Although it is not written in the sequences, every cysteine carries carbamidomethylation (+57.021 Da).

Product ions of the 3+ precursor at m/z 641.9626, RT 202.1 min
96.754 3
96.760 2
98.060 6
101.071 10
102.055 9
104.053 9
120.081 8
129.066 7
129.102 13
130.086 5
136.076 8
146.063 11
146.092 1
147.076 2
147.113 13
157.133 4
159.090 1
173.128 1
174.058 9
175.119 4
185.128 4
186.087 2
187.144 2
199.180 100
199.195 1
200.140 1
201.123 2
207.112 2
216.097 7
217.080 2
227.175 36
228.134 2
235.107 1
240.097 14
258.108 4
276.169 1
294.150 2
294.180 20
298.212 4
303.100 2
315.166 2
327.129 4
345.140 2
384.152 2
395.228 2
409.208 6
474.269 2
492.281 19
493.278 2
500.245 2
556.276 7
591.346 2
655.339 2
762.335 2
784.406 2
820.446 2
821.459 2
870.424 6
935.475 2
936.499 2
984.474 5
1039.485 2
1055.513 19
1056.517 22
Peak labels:
147.11 y1
294.18 y2
395.23 y3
492.28 y4
591.35 y5
820.45 y7
935.48 y8
174.06 b1
303.10 b2
129.10 y1-18
130.09 y1-17
276.17 y2-18
474.27 y4-18
146.06 a1
327.13 int(EQS-18)
345.14 int(EQS)
101.07 imm Q
102.06 imm E
104.05 imm M
120.08 imm F
Candidate: [+42.0106]-MEQSSQQQDTQVPTFK - 99%
Chemical formula: C80H126N22O31S
Mass error: -1.1 ppm
Explained intensity: 32%
Backbone bonds with an ion: 9 of 15
Neutral mass: 1922.866 Da

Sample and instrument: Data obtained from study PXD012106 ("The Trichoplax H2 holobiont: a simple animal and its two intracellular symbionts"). The sample was obtained from Trichoplax sp. H2. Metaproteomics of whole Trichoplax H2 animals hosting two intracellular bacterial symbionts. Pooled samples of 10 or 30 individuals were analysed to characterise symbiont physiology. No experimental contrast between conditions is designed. The sample: material: whole animals. Enzyme used for proteolysis: trypsin. Spectra from Q Exactive, fragmentation method HCD.